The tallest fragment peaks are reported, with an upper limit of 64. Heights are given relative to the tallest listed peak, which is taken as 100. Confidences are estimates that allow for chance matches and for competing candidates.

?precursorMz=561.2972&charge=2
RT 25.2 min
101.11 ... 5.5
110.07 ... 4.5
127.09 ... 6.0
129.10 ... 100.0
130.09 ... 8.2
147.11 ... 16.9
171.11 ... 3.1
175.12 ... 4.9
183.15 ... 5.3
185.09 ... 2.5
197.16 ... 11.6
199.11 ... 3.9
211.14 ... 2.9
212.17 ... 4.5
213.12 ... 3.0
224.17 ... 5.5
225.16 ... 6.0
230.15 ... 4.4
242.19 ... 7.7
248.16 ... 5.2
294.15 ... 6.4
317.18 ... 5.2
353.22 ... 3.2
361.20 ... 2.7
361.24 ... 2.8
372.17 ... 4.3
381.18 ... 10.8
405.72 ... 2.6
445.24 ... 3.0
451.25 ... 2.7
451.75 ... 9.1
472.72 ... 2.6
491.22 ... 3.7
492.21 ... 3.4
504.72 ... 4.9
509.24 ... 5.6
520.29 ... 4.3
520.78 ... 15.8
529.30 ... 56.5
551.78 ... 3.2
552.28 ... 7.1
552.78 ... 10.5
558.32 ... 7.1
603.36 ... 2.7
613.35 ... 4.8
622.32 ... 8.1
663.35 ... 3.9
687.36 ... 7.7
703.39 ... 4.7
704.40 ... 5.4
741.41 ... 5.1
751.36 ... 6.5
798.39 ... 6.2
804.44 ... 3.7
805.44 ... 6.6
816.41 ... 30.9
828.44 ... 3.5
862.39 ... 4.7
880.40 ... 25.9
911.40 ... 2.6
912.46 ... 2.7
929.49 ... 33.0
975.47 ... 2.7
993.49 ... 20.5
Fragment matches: {"101.11": "a1", "129.10": "y1-H2O", "130.09": "y1-NH3", "147.11": "y1", "224.17": "b2-H2O", "225.16": "b2-NH3", "230.15": "y2-CH4SO", "242.19": "b2", "294.15": "y2", "317.18": "y3-CH4SO", "353.22": "b3-H2O", "372.17": "int(LEE)", "381.18": "y3", "405.72": "b7-H2O++", "445.24": "y4-CH4SO", "491.22": "y4-H2O", "492.21": "y4-NH3", "509.24": "y4", "529.30": "precursor-CH4SO++", "552.28": "precursor-H2O++", "552.78": "precursor-NH3++", "558.32": "y5-CH4SO", "613.35": "b5", "622.32": "y5", "687.36": "y6-CH4SO", "741.41": "b6", "751.36": "y6", "816.41": "y7-CH4SO", "828.44": "b7", "862.39": "y7-H2O", "880.40": "y7", "929.49": "y8-CH4SO", "975.47": "b8", "993.49": "y8"}
Possible sequences: {"KLEELQSM[+15.9949]K": "99%"}
Error: +0.0 ppm; Matched intensity: 75%; Cleavages seen: 8 of 8; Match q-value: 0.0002; Observed mass: 1120.580 Da; Order taken from the database: none

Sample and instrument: Species in the dataset: Mus musculus and Rattus norvegicus. The proteins were cleaved with trypsin.